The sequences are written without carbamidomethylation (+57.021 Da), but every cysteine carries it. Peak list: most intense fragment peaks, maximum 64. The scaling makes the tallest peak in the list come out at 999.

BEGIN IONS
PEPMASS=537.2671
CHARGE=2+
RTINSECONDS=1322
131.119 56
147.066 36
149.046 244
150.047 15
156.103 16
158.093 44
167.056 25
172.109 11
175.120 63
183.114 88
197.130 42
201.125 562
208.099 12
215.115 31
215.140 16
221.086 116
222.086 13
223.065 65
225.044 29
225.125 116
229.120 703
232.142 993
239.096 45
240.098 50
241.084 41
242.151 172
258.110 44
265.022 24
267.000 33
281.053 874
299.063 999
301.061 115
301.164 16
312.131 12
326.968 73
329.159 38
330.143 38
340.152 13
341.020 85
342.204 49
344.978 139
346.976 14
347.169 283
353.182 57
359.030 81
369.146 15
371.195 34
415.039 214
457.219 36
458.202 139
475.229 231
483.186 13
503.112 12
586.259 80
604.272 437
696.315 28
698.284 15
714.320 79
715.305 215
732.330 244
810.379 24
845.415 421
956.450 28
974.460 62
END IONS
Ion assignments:
158.093 → y1-NH3+
175.120 → y1+
201.125 → a2+
215.115 → y2-NH3+
229.120 → b2+
232.142 → y2+
240.098 → int(QE-H2O)
242.151 → int(LQ)
258.110 → int(QE)
329.159 → y3-H2O+
330.143 → y3-NH3+
342.204 → b3+
347.169 → y3+
353.182 → int(ELQ-H2O)
371.195 → int(ELQ)
457.219 → y4-H2O+
458.202 → y4-NH3+
475.229 → y4+
586.259 → y5-H2O+
604.272 → y5+
714.320 → y6-H2O+
715.305 → y6-NH3+
732.330 → y6+
845.415 → y7+
956.450 → y8-H2O+
974.460 → y8+
Assignment: VELQEQN(+0.98)GR - almost certain
PTMs: deamidation on N7
Calculated monoisotopic mass: 1072.5149 Da
Share of listed intensity explained: 58%

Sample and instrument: The sample is from Homo sapiens. The enzyme used for digestion was trypsin. The spectra were recorded with HCD fragmentation.